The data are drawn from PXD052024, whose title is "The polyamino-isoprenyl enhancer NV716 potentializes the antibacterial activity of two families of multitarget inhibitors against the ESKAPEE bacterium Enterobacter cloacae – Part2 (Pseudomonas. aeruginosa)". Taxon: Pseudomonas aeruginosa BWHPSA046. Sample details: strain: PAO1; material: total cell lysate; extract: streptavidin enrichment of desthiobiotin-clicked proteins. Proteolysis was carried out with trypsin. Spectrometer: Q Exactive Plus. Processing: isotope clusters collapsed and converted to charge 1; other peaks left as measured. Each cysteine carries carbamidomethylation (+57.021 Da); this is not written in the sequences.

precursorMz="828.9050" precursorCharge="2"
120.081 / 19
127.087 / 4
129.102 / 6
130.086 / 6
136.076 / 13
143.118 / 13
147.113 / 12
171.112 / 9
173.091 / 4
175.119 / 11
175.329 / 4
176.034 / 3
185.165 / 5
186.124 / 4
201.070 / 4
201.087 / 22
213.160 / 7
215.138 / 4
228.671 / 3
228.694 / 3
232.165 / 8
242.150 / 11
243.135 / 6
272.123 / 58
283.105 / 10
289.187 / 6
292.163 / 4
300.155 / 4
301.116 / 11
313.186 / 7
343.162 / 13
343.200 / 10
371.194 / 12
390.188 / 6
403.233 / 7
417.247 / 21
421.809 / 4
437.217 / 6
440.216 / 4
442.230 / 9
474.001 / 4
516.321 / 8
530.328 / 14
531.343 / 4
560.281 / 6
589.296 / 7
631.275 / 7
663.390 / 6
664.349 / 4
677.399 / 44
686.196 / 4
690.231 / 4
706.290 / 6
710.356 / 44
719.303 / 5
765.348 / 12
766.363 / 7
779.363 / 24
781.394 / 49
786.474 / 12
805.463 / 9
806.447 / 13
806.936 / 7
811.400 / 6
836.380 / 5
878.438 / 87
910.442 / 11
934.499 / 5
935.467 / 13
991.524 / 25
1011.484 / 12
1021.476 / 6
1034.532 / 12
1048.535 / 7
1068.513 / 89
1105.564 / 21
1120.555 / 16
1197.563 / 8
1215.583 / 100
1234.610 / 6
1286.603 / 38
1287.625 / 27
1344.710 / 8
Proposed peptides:
1) AEAVAFGTEAPYFQR (99%)
Mods: none; Theoretical neutral mass: 1655.7944 Da; Bond coverage: 10 of 14; Observed mass: 1655.795 Da; Order taken from the database: A1-E2, P11-Q14
Annotated peaks: 120.08 = imm. F; 136.08 = imm. Y; 143.12 = int(AV-CO); 171.11 = int(AV); 173.09 = a2; 175.12 = y1; 201.09 = b2; 242.15 = int(AVA); 272.12 = b3; 300.16 = int(EAV); 343.20 = a4; 371.19 = b4; 442.23 = b5; 589.30 = b6; 710.36 = y5; 781.39 = y6; 910.44 = y7; 1011.48 = y8; 1068.51 = y9; 1197.56 = y10-H2O; 1215.58 = y10; 1286.60 = y11